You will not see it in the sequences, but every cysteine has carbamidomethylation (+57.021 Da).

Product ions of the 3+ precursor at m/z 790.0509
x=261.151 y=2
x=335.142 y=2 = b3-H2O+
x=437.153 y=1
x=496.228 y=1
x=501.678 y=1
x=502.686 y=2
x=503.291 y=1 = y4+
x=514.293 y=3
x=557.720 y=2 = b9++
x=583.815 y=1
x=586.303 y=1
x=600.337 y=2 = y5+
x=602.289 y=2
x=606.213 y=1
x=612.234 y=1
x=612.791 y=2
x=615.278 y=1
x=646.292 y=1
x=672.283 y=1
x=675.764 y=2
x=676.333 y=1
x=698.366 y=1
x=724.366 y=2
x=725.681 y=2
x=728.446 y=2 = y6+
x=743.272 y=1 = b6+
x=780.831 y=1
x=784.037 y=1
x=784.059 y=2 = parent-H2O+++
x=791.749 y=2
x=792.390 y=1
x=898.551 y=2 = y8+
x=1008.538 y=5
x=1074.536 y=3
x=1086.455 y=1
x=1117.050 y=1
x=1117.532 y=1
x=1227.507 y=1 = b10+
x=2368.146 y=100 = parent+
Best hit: HSQCTEEELLDQGIKPNTIR
Confidence: good, 90%
Alternatives: none
Modified residues: only the fixed ones
Elemental formula: C98H162N30O36S
Bonds covered: 7 of 19
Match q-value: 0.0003
Observed mass: 2367.131 Da
Stretches of unproven order: H1-E6, E7-L9, D11-Q12, G13-I14, N17-R20

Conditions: The protein sample was treated with trypsin for digestion.